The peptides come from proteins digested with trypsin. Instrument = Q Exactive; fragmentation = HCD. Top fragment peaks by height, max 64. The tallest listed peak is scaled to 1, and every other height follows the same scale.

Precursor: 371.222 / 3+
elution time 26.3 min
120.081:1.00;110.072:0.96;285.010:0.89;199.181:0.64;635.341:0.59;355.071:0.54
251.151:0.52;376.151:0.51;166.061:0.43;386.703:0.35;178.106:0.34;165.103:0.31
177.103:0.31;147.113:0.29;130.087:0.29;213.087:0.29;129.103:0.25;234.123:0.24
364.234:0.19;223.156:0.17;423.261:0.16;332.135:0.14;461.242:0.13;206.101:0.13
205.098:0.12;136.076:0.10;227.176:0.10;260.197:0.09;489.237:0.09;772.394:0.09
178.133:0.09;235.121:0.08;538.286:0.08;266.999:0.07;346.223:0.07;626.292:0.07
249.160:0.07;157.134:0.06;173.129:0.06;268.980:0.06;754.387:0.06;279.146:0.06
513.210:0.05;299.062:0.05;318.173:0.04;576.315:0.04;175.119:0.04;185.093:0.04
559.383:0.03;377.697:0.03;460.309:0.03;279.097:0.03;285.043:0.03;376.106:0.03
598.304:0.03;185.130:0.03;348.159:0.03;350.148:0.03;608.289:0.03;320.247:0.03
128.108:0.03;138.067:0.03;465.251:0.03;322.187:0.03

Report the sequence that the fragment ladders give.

Precursor record: m/z 371.222 | charge 3+ | neutral mass 1110.644 Da.

The y ions, taken from the C-terminus, build up from water plus a proton (19.018):
y1 147.113: +128.095 = K
y2 260.197: +113.084 = L/I
y3 423.261: +163.064 = Y
y4 538.286: +115.025 = D
y5 635.341: +97.055 = P
y6 772.394: +137.053 = H
The gap from the last y ion to the whole peptide (MH+) is 339.26, which corresponds to a stretch of undetermined residues

Combined: [gap 339.26]HPDYLK. These steps give only the mass of each gap. Any L could be I.

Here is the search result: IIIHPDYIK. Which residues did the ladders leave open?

339.26 = III (calculated 339.252)
The whole peptide comes to 1110.644 Da, against 1110.644 measured.

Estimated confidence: 99%
Peaks accounted for: [(110.072, "Imm-H"), (199.181, "a2"), (635.341, "y5"), (376.151, "int(PDY)"), (386.703, "y6^2"), (147.113, "y1"), (130.087, "y1-NH3"), (129.103, "y1-H2O"), (364.234, "int(IIH)"), (423.261, "y3"), (136.076, "Imm-Y"), (227.176, "b2"), (260.197, "y2"), (489.237, "int(PDYI)"), (772.394, "y6"), (538.286, "y4"), (754.387, "y6-H2O"), (513.210, "int(HPDY)"), (318.173, "y5^2"), (377.697, "y6-H2O^2"), (350.148, "int(HPD)")]